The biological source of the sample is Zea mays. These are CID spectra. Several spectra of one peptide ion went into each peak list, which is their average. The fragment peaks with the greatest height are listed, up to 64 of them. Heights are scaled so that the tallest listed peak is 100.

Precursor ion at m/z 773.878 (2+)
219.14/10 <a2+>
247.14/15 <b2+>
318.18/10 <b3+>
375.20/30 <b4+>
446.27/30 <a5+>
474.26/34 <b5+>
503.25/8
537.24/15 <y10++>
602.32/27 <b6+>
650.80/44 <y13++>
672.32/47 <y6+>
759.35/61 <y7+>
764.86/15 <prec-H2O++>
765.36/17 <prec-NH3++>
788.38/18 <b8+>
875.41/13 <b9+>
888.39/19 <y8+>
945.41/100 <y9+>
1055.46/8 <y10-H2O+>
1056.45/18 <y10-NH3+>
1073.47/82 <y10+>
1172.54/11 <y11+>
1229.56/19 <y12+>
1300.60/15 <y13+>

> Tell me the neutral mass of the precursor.
First m/z − 1.00728, then × 2: 1545.741 Da.

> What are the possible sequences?
FVAGVQGESPADVDR
Match probability: 0.99

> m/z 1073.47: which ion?
Peak at m/z 1073.47, assigned y10+: the last 10 residues (QGESPADVDR), charge 1+.

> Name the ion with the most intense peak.
The annotation at m/z 945.41 is y9+, which stands for the last 9 residues (GESPADVDR), charge 1+.

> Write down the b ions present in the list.
b2, b3, b4, b5, b6, b8 and b9.

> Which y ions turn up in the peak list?
y6, y7, y8, y9, y10, y11, y12 and y13.